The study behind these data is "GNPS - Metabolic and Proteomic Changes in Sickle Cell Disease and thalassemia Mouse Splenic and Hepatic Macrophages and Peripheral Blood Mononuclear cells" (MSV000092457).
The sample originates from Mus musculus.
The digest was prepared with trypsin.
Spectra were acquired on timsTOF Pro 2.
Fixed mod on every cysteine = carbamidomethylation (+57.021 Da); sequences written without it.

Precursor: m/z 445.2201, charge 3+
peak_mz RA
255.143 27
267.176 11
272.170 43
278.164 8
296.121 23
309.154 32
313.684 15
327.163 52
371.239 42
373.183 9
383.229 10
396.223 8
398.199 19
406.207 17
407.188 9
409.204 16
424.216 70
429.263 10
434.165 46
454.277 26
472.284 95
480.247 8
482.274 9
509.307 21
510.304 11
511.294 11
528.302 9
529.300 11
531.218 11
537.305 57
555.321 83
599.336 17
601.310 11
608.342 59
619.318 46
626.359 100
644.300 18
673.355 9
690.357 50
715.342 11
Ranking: no reliable match
Measured neutral mass: 1332.638 Da